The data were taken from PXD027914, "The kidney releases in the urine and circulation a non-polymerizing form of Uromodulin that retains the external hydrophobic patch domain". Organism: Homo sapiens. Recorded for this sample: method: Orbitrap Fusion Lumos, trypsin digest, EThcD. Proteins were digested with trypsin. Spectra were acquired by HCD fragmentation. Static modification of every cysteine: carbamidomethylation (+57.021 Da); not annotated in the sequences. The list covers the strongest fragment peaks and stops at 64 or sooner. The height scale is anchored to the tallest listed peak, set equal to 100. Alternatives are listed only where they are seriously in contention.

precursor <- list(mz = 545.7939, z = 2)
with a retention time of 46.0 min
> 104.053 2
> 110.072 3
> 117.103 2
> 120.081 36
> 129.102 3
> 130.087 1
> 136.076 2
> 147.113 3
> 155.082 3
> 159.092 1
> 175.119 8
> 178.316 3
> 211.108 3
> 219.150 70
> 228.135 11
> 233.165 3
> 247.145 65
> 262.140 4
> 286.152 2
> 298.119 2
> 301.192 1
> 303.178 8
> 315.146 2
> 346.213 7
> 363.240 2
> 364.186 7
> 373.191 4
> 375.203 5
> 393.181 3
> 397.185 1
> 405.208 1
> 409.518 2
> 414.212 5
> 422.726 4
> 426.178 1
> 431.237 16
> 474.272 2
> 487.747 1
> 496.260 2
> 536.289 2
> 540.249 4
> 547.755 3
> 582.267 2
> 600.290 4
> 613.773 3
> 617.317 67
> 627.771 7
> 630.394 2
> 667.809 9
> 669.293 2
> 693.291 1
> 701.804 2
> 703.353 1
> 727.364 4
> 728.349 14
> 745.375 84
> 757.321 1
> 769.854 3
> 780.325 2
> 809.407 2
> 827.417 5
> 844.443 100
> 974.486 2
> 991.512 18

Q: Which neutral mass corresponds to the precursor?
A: Mass (neutral) 1089.573 Da, computed as (m/z − 1.00728) × 2.

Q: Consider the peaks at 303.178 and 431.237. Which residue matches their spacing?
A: The gap equals 128.059 and corresponds to glutamine (Q), which has a residue mass of 128.059.

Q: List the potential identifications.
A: VFVQWQQR (confident)

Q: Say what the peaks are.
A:
* 120.081 = immonium F
* 159.092 = immonium W
* 175.119 = y1
* 219.150 = a2
* 228.135 = internal VQ
* 247.145 = b2
* 286.152 = y2-NH3
* 303.178 = y2
* 315.146 = internal QW
* 346.213 = b3
* 373.191 = y5 2+
* 375.203 = internal FVQ
* 414.212 = y3-NH3
* 422.726 = y6 2+
* 431.237 = y3
* 474.272 = b4
* 487.747 = y7-NH3 2+
* 496.260 = y7 2+
* 600.290 = y4-NH3
* 617.317 = y4
* 728.349 = y5-NH3
* 745.375 = y5
* 827.417 = y6-NH3
* 844.443 = y6
* 974.486 = y7-NH3
* 991.512 = y7

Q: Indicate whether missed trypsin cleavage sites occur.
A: No site was missed.